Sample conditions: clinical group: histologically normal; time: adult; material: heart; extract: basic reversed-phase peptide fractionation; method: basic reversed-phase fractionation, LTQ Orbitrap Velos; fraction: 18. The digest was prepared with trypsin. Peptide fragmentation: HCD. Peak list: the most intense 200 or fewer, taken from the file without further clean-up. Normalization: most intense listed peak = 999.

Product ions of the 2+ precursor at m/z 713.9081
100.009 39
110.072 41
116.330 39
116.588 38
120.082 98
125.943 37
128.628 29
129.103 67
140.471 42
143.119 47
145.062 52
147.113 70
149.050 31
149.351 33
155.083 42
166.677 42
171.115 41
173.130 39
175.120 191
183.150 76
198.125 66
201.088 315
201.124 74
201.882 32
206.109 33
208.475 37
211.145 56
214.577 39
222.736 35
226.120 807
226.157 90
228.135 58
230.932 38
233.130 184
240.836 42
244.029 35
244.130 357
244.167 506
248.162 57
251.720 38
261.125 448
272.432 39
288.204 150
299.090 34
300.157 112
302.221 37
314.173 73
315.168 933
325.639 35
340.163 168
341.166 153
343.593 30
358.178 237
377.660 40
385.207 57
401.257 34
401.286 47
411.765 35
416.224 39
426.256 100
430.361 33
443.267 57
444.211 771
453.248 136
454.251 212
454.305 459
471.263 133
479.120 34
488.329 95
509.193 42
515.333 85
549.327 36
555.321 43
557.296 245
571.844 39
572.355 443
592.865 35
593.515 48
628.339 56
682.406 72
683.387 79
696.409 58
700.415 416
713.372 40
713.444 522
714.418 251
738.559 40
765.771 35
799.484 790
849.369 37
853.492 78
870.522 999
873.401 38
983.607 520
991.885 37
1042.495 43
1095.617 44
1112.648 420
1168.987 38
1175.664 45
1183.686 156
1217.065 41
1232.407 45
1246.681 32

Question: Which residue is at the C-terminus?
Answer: The residue is arginine (R).

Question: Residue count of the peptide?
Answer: Peptide length = 13 residues.

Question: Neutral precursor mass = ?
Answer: 1425.802 Da, the result of (m/z minus 1.00728) times 2.

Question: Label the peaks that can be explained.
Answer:
- int. VA-CO, 143.119
- b1+, 145.062
- int. VA, 171.115
- y1+, 175.120
- int. AE, 201.088
- b2-H2O+, 226.120
- int. VQ, 228.135
- b2+, 244.130
- y2+, 288.204
- int. VAE, 300.157
- int. AEL, 314.173
- b3+, 315.168
- y3+, 401.286
- b4+, 444.211
- y4+, 515.333
- b5+, 557.296
- y5+, 572.355
- b6+, 628.339
- y6-NH3+, 683.387
- y6+, 700.415
- y7+, 799.484
- y8-NH3+, 853.492
- y8+, 870.522
- y9+, 983.607
- y10-NH3+, 1095.617
- y10+, 1112.648
- y11+, 1183.686

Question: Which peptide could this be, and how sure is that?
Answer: (carb)-TVAELAVQGNLLR (confidence 99%)

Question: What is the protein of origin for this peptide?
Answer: Obscurin (OBSCN, Q5VST9), residues 412 to 424.

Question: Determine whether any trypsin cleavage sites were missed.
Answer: No missed cleavages.

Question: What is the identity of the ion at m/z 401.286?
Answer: Ion y3+ is the peak at m/z 401.286: the last 3 residues (LLR), charge 1+.